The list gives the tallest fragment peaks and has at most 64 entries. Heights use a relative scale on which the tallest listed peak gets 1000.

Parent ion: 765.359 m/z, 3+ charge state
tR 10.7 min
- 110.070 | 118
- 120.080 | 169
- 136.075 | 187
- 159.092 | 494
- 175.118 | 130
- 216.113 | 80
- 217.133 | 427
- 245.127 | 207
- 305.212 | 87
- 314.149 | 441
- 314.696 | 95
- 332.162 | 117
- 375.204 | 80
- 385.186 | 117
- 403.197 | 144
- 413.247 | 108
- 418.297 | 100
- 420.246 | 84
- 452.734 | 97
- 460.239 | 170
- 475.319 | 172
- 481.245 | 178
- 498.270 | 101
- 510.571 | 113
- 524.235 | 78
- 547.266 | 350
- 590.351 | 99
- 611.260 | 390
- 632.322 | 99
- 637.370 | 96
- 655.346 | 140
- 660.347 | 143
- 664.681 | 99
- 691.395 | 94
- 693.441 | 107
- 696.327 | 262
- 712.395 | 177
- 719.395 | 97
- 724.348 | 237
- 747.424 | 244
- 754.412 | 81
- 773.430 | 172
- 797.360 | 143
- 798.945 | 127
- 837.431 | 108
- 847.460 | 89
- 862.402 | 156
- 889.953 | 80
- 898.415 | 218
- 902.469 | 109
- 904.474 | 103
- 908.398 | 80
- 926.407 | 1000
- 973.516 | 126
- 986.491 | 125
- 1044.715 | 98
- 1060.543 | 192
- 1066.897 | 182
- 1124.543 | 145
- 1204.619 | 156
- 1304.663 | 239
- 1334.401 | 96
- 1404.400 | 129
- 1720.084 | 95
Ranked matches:
  [TMTpro]-M[Oxidation]EDTEPFSAELLSAMM[Oxidation]R - 0.55
  [TMTpro]-M[Oxidation]EDTEPFSAELLSAM[Oxidation]MR - 0.45
The fragments leave the site open.
Protein: Guanine nucleotide-binding protein G(o) subunit alpha (GNAO1, P09471) | Protein positions: 114-130
Interpreted peaks, taking the likeliest candidate: 120.08 is immonium F | 175.12 is y1 | 305.21 is intact tag | 314.15 is internal PFS-H2O | 332.16 is internal PFS | 403.20 is internal PFSA | 524.24 is y4 | 547.27 is y5-CH4SO | 611.26 is y5 | 632.32 is b3-CH4SO | 660.35 is y6-CH4SO | 696.33 is b3 | 724.35 is y6 | 773.43 is y7-CH4SO | 797.36 is b4 | 837.43 is y7 | 898.42 is a5 | 902.47 is y8-CH4SO | 908.40 is b5-H2O | 926.41 is b5 | 973.52 is y9-CH4SO | 1060.54 is y10-CH4SO | 1124.54 is y10 | 1304.66 is y12-CH4SO
Likely interfering peptide: [TMTpro]-AVDEQGWEYSITIPPER (3+, m/z 765.39): 475.32 is b2 | 498.27 is y4 | 712.40 is y6 | 904.47 is b6 | 1204.62 is y10

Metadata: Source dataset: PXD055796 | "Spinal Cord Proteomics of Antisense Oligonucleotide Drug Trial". Source organism: Homo sapiens. Sample conditions: run type: fraction series; material: spinal cord tissue; extract: high-pH reversed-phase peptide fraction; fraction: 54. Protease: trypsin. Tandem mass spectra were obtained on Orbitrap Astral by means of HCD fragmentation.